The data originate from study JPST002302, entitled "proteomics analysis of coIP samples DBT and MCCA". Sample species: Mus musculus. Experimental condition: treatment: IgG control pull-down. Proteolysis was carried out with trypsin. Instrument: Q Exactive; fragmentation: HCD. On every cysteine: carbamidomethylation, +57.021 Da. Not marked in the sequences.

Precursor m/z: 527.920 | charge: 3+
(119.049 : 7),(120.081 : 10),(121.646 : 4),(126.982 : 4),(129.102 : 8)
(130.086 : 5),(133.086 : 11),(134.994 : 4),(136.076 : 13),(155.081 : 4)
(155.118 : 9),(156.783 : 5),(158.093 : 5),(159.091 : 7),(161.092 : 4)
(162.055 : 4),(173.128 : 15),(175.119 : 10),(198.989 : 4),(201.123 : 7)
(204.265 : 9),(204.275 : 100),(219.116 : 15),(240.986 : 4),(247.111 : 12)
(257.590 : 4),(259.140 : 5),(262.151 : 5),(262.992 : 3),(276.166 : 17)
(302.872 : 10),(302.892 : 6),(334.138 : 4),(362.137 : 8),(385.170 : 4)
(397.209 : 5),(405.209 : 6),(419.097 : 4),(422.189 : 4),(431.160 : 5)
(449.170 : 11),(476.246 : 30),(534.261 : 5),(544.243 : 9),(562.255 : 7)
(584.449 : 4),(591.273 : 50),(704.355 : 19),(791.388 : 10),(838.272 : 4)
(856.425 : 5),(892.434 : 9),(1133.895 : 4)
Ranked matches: {"M[Oxidation]VDSLQTSLDAETR": "99%"}
Elemental formula: C63H108N18O27S
Backbone bonds with an ion: 12 of 13
Order not shown by the fragments: M1-V2
Interpreted peaks:
| m/z | ion |
|---|---|
| 158.093 | y1-NH3 |
| 173.128 | int(SL-CO) |
| 175.119 | y1 |
| 201.123 | int(SL) |
| 219.116 | a2 |
| 247.111 | b2 |
| 259.140 | y2-NH3 |
| 276.166 | y2 |
| 362.137 | b3 |
| 385.170 | b4-CH4SO |
| 405.209 | y3 |
| 431.160 | b4-H2O |
| 449.170 | b4 |
| 476.246 | y4 |
| 534.261 | a5 |
| 544.243 | b5-H2O |
| 562.255 | b5 |
| 591.273 | y5 |
| 704.355 | y6 |
| 791.388 | y7 |
| 892.434 | y8 |